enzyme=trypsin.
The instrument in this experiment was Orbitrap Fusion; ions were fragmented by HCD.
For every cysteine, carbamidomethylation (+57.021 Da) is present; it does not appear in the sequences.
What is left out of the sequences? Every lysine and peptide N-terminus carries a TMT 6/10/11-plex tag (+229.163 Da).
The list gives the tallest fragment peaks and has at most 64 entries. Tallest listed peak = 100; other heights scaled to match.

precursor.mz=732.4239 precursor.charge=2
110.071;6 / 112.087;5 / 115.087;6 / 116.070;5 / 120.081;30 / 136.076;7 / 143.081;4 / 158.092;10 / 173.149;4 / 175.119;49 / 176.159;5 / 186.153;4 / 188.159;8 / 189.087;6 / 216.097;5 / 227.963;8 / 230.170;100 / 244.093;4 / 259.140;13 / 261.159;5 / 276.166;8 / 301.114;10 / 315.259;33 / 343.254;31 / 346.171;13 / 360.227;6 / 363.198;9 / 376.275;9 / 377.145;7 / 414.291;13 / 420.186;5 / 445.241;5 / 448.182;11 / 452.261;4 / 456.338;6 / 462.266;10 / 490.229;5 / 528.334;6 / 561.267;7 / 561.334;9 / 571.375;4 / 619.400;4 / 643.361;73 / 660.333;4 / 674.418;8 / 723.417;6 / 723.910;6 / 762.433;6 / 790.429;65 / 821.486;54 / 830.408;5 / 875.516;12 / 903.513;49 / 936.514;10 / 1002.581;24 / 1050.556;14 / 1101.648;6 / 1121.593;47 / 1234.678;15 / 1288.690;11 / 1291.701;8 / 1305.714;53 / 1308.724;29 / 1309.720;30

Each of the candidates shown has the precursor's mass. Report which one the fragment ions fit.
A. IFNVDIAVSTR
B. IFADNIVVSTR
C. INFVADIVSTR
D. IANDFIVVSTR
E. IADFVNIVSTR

Answer: D
b and y ions matched to peaks: 8 for A, 12 for B, 8 for C, 18 for D and 10 for E.

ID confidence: almost certain, 99%
Fragment matches: 230.170 = whole tag; 643.361 = b4; 790.429 = b5; 821.486 = y7; 175.119 = y1; 903.513 = b6; 1121.593 = y10; 315.259 = a1; 343.254 = b1; 120.081 = Imm-F; 1002.581 = b7; 1050.556 = y9; 414.291 = b2; 259.140 = y2-NH3; 346.171 = y3-NH3; 875.516 = a6; 448.182 = ANDF internal; 158.092 = y1-NH3; 462.266 = y4; 301.114 = AND internal; 936.514 = y8; 363.198 = y3; 561.334 = y5; 674.418 = y6; 276.166 = y2; 377.145 = NDF internal; 762.433 = a5; 723.910 = precursor-NH3²⁺; 189.087 = ST internal; 360.227 = FIV internal; 723.417 = precursor-H2O²⁺; 528.334 = b3; 1101.648 = b8; 261.159 = FI internal; 112.087 = Imm-R-NH3; 490.229 = NDFI internal; 445.241 = y4-NH3